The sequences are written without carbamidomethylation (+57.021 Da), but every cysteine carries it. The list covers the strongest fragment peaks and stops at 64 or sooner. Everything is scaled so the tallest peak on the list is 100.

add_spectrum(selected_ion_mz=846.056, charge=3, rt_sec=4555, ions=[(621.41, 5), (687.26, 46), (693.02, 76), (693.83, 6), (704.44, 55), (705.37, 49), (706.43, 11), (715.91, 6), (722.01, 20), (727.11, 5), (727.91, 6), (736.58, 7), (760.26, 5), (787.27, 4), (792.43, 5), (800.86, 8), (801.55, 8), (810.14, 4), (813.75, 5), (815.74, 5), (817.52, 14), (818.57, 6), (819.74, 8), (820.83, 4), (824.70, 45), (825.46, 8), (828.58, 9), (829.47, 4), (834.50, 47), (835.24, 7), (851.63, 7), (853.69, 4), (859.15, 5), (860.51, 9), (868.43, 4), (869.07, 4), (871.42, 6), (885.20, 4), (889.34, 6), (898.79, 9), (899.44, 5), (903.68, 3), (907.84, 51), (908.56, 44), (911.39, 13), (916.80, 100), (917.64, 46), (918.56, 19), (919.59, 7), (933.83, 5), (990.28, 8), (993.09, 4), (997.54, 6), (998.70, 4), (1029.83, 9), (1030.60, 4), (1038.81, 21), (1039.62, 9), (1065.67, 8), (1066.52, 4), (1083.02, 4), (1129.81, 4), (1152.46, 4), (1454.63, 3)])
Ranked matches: {"[-17.0265]-QFDSPM[+15.9949]PSPFHGGSFTLPLDTMK": "secure"}
Modifications: cyclisation to pyroglutamate on the N-terminus and oxidation on M6 | Formula: C115H166N26O35S2 | Taxon: Mus musculus
Explained peaks: 687.26 [b6-H2O] | 693.02 [b13(2+)] | 704.44 [y6] | 722.01 [y20(3+)] | 800.86 [b15-H2O(2+)] | 817.52 [y7] | 818.57 [y7 13C] | 824.70 [y15(2+)] | 860.51 [b16(2+)] | 871.42 [b8-H2O] | 889.34 [b8] | 916.80 [y17(2+) or b17(2+)] | 918.56 [y8] | 919.59 [y8 13C] | 990.28 [y18(2+)] | 1029.83 [y19-H2O(2+)] | 1038.81 [y19(2+)] | 1065.67 [y9] | 1066.52 [y9 13C] | 1454.63 [b14-NH3]

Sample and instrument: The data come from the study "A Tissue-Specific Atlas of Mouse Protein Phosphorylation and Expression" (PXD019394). The sample comes from Mus musculus. Recorded for this sample: run type: fraction series; material: brain; extract: whole proteome, in-gel tryptic digest; fraction: 2. The peptides come from proteins digested with trypsin. Spectra were acquired by CID fragmentation; the instrument was LTQ Orbitrap. Fragment tolerance: 0.5 m/z.